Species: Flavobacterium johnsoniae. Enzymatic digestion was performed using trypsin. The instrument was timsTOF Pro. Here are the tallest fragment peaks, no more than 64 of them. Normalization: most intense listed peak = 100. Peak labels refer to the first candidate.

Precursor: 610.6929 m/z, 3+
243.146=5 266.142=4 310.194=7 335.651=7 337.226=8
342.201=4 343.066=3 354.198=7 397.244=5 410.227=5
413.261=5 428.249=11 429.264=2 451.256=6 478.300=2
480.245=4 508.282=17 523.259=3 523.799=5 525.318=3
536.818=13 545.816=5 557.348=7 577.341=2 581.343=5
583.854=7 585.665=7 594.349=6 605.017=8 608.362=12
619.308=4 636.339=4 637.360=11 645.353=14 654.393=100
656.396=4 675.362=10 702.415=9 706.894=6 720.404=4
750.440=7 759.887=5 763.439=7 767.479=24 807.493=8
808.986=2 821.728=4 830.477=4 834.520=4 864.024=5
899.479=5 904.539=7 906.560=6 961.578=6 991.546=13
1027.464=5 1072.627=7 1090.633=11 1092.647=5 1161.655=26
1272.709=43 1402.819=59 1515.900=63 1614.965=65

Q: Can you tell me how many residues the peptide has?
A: The peptide has 17 residues.

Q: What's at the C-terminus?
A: R (arginine).

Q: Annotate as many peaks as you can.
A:
- y5, 557.348
- y6, 654.393
- y7, 767.479
- y8, 904.539
- y10, 1090.633
- y10^2+, 545.816
- y11, 1161.655
- y11^2+, 581.343
- y13, 1402.819
- y14, 1515.900
- y15, 1614.965
- b4, 428.249
- b12^2+, 637.360
- y7-17, 750.440
- y10-18, 1072.627
- y10-18^2+, 536.818
- y12-17, 1272.709
- parent-17^3+, 605.017
- internal-LPVS, 397.244

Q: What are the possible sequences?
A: NTVLLQAVSHLPVSPVR (0.99)

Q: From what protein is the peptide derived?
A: SusC-like TonB-dependent receptor (Fjoh_3127, A5FF77), residues 366 to 382.

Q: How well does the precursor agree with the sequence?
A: With a calculated m/z of 610.6914, the error comes to +2.5 ppm.